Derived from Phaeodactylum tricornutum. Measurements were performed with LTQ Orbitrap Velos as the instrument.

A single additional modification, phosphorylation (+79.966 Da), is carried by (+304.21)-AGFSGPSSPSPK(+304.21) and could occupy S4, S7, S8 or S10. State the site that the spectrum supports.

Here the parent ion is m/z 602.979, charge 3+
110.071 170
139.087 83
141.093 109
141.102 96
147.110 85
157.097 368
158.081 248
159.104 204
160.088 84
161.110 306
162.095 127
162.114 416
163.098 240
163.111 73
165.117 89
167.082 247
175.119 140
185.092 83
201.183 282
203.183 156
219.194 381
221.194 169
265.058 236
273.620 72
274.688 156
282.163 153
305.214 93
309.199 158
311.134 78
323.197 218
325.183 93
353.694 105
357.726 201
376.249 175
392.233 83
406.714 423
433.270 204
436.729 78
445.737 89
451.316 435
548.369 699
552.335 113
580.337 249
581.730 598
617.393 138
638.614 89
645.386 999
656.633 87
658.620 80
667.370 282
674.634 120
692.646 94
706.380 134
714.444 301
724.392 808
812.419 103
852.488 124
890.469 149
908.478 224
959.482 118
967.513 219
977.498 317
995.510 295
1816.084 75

The signal assigned to y4²⁺ at 406.714, y4 at 812.419 and b8 at 995.510 is compatible with S10 and not with S8. A modification at S10 accounts for y4²⁺ at 406.714, b7 at 908.478 and b8 at 995.510, whereas one at S7 does not. Ion evidence (y4²⁺ at 406.714, b5 at 724.392 and b8 at 995.510) fits S10, not S4. The residue carrying it is S10: (+304.21)-AGFSGPSSPS(+79.97)PK(+304.21).

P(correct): 99%
Assigned peaks:
451.32 y1
548.37 y2
274.69 y2²⁺
812.42 y4
406.71 y4²⁺
376.25 b1
433.27 b2
580.34 b3
667.37 b4
724.39 b5
908.48 b7
995.51 b8
617.39 y3-H3PO4
309.20 y3-H3PO4²⁺
714.44 y4-H3PO4
357.73 y4-H3PO4²⁺
706.38 b5-H2O
890.47 b7-H2O
977.50 b8-H2O
967.51 a8
157.10 int PS-CO
167.08 int PS-H2O
185.09 int PS
265.06 int PS(+79.97)
305.21 tag ion